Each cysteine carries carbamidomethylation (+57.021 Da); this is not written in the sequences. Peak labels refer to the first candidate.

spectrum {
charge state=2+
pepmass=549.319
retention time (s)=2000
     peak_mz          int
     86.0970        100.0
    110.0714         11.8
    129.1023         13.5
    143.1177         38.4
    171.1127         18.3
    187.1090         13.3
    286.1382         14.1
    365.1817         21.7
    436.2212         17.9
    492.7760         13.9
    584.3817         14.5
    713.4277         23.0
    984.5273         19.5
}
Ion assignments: 584.3817: y_5, 713.4277: y_6, 492.7760: y_9(2+), 171.1127: b_2, 286.1382: b_3, 129.1023: y_1-H2O, 143.1177: a_2, 86.0970: Imm-L/I
Assignment: LGDVELRPAK - 99%
Modifications: none; Molecular formula: C48H84N14O15; Calculated mass: 1096.6241 Da; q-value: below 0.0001

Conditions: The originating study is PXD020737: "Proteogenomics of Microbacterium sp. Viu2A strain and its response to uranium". Species: Microbacterium sp. Sample conditions: strain: Viu2A. Protein digestion was performed with trypsin. The instrument used was Q Exactive HF.